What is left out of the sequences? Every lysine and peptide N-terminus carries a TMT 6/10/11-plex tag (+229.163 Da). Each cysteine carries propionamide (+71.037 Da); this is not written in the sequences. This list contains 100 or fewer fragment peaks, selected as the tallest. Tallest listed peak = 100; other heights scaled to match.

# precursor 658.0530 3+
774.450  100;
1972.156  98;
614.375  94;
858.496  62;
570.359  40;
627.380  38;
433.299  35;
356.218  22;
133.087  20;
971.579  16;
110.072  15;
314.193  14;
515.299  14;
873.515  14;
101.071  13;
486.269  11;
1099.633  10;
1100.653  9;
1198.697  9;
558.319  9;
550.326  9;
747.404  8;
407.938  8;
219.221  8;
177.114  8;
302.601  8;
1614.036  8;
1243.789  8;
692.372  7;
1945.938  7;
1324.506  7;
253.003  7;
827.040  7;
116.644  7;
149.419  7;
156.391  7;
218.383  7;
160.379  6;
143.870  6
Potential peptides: {"DGIVPFLQVFGHGK": 0.99}
Modified residues: only the fixed ones
Calculated mass: 1971.1348 Da
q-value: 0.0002
Protein: Solute carrier family 12 member 5 (Slc12a5, Q91V14)
Position in protein: 539-552
Precursor neutral mass: 1971.137 Da
Peak labels: [(101.071, "Imm-Q"), (110.072, "Imm-H"), (314.193, "y4^2"), (433.299, "y2"), (515.299, "b3"), (570.359, "y3"), (614.375, "b4"), (627.380, "y4"), (774.450, "y5"), (858.496, "b6"), (873.515, "y6"), (971.579, "b7"), (1099.633, "b8"), (1198.697, "b9"), (1972.156, "p")]

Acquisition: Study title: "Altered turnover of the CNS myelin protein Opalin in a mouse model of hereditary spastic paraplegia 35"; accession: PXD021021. Taxonomy: Mus musculus. The protease here was trypsin. Source instrument: LTQ Orbitrap Velos. Charge deconvolution was applied to those fragments whose charge was readable.